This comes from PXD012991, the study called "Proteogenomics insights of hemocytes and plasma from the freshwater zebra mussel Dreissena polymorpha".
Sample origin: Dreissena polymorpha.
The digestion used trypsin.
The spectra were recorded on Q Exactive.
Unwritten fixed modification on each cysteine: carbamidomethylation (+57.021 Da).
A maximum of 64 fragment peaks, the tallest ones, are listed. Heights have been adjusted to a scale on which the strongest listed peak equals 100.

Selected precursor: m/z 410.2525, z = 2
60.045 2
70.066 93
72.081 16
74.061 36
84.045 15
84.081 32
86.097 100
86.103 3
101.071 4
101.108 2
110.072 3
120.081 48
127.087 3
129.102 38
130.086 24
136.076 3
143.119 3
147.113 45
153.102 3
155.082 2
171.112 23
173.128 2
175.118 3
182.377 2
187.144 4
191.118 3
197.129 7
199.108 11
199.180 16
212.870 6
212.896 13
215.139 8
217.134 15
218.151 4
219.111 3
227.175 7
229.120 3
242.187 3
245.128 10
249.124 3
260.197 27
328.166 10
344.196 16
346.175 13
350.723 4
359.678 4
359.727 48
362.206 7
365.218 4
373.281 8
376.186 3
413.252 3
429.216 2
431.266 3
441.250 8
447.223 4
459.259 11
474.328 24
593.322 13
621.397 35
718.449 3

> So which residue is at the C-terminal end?
Residue: lysine (K).

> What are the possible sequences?
1) TPFTILK, 0.99

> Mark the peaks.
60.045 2 ?
70.066 93 imm(P)
72.081 16 ?
74.061 36 a1
84.045 15 ?
84.081 32 imm(K-NH3)
86.097 100 imm(L/I)
86.103 3 ?
101.071 4 ?
101.108 2 imm(K)
110.072 3 ?
120.081 48 imm(F)
127.087 3 ?
129.102 38 y1-H2O
130.086 24 y1-NH3
136.076 3 ?
143.119 3 ?
147.113 45 y1
153.102 3 ?
155.082 2 ?
171.112 23 a2
173.128 2 ?
175.118 3 ?
182.377 2 ?
187.144 4 TI-CO internal
191.118 3 ?
197.129 7 TI-H2O internal
199.108 11 b2
199.180 16 IL-CO internal
212.870 6 ?
212.896 13 ?
215.139 8 TI internal
217.134 15 PF-CO internal
218.151 4 ?
219.111 3 ?
227.175 7 IL internal
229.120 3 ?
242.187 3 y2-H2O
245.128 10 PF internal
249.124 3 FT internal
260.197 27 y2
328.166 10 b3-H2O
344.196 16 FTI-H2O internal
346.175 13 b3
350.723 4 y6-H2O 2+
359.678 4 ?
359.727 48 y6 2+
362.206 7 FTI internal
365.218 4 ?
373.281 8 y3
376.186 3 ?
413.252 3 ?
429.216 2 b4-H2O
431.266 3 ?
441.250 8 ?
447.223 4 b4
459.259 11 PFTI internal
474.328 24 y4
593.322 13 ?
621.397 35 y5
718.449 3 y6

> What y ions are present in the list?
y1, y2, y3, y4, y5 and y6.

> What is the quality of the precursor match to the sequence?
The m/z calculates to 410.2524, so the error is +0.3 ppm.

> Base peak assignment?
m/z: 86.097 | Ion: imm(L/I) | Description: the immonium ion of leucine or isoleucine

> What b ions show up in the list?
b2, b3 and b4.